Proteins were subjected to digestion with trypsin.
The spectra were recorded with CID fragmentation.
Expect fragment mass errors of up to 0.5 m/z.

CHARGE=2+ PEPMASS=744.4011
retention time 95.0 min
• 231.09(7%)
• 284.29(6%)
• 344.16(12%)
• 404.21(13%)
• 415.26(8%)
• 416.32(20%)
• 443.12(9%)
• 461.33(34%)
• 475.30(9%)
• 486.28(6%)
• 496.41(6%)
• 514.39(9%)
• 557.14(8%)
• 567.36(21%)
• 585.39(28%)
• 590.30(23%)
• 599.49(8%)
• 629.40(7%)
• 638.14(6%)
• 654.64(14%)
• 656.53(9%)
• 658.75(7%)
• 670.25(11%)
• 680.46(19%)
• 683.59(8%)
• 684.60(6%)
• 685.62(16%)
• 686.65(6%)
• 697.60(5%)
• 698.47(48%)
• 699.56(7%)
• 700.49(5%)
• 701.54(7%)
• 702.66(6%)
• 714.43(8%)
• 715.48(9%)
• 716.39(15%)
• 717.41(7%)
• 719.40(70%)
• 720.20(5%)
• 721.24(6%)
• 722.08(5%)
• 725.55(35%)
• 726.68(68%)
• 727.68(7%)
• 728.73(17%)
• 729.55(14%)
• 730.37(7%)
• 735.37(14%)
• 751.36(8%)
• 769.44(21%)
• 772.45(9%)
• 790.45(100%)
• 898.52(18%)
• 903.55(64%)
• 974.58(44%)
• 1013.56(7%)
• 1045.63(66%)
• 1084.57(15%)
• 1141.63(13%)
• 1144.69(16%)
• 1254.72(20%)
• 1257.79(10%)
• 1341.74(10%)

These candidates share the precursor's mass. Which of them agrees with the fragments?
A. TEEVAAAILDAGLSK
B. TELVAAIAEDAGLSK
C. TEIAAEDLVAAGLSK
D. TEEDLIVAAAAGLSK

Answer: B (TELVAAIAEDAGLSK).

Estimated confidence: secure, 99%
Labelled peaks:
231.09 → b2
344.16 → b3
404.21 → y4
415.26 → a4
475.30 → y5
486.28 → a5
496.41 → b5-H2O
514.39 → b5
567.36 → b6-H2O
585.39 → b6
590.30 → y6
629.40 → y13(2+)
680.46 → b7-H2O
698.47 → b7
699.56 → b7 13C
701.54 → y7-H2O
719.40 → y7
720.20 → y7 13C
735.37 → precursor-H2O(2+)
751.36 → b8-H2O
769.44 → b8
772.45 → y8-H2O
790.45 → y8
898.52 → b9
903.55 → y9
974.58 → y10
1013.56 → b10
1045.63 → y11
1084.57 → b11
1141.63 → b12
1144.69 → y12
1254.72 → b13
1257.79 → y13
1341.74 → b14